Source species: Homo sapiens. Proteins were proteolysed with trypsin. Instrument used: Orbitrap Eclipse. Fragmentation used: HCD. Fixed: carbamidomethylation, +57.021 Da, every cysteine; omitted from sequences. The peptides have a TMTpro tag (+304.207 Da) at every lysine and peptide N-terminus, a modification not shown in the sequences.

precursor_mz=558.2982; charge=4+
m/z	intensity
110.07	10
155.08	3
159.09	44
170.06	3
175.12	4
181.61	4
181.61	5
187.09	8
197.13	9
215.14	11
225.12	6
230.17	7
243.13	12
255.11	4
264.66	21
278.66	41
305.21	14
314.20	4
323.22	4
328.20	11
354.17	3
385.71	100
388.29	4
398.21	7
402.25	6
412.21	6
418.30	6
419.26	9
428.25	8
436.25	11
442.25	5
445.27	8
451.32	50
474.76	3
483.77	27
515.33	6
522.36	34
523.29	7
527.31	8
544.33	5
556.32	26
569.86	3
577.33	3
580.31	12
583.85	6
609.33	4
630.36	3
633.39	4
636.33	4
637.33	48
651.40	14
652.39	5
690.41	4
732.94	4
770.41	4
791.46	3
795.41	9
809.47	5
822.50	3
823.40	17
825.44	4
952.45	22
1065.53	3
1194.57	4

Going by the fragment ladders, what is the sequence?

With m/z 558.2982 and charge 4+, the precursor has a neutral mass of 2229.164 Da.

The y series goes from the C-terminus, and its starting value is water plus a proton (19.018):
y1 451.32: +432.30 = K(+304.21)
y2 522.36: +71.04 = A
y3 651.40: +129.04 = E
y5 809.47: +158.07 = a gap (could be A + S, or G + T, in either order)
MH+ - last y ion: 1420.70 = an unread stretch

The b-ion series, read from the N-terminus, with a start of 1.007 (one proton):
b1 436.25: +435.24 = M with the terminal +304.21
b2 523.29: +87.04 = S
b3 580.31: +57.02 = G
b4 637.33: +57.02 = G
b5 823.40: +186.07 = W
b6 952.45: +129.05 = E
b7 1065.53: +113.08 = L/I
b8 1194.57: +129.04 = E

b 1194.57 plus y 809.47 differs from the neutral mass plus two protons by 227.14 = a gap (could be A + R, or L/I + N, or Q + V, in either order)

From these steps alone: MSGGWELE<227.14><158.07>EAK. Leu and Ile weigh the same, so both are written L.

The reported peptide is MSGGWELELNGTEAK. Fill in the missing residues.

Gap 227.14 -> LN (227.127)
Gap 158.07 -> GT (158.069)
Total: 2229.160 Da calculated, 2229.164 Da from the precursor.

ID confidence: near certain, 99%
Ions assigned:
451.32  y1
637.33  b4
159.09  Imm-W
522.36  y2
952.45  b6
823.40  b5
305.21  cleaved tag
651.40  y3
580.31  b3
436.25  b1
795.41  a5
523.29  b2
809.47  y5
633.39  y3-H2O
609.33  a4
1194.57  b8
1065.53  b7
791.46  y5-H2O